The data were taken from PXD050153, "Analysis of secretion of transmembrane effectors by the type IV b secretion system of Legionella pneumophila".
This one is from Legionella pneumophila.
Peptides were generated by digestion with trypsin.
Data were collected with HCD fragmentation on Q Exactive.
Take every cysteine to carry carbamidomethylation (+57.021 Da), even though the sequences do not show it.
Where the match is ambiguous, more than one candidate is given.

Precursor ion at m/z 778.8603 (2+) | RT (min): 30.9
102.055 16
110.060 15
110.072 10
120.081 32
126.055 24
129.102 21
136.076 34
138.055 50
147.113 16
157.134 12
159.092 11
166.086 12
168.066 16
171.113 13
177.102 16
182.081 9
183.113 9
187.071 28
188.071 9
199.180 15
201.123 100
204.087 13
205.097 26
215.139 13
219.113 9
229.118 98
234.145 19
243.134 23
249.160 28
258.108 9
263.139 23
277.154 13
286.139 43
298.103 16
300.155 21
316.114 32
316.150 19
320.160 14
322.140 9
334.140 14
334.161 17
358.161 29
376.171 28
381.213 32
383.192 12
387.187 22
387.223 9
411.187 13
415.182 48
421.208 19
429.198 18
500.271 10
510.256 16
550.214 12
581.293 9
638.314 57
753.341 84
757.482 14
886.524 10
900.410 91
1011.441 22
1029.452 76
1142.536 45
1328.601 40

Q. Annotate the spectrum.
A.
y(1): 147.11
y(2): 234.15
y(3): 381.21
y(4): 510.26
y(5): 581.29
y(6): 638.31
y(7): 753.34
y(8): 900.41
y(9): 1029.45
y(10): 1142.54
y(12): 1328.60
b(2): 229.12
b(3): 286.14
b(4): 415.18
y(1)-H2O: 129.10
y(9)-H2O: 1011.44
a(2): 201.12
a(4): 387.19
internal EG: 187.07
internal EI-CO: 215.14
internal EI: 243.13
internal GAE: 258.11
internal EGE-H2O: 298.10
internal GEI: 300.16
internal EGE: 316.11
internal EGEI: 429.20
Imm-E: 102.06
Imm-F: 120.08

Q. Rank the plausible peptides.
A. VEGEIEFDGAEFSK, almost certain, 99%

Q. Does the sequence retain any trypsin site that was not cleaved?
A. None.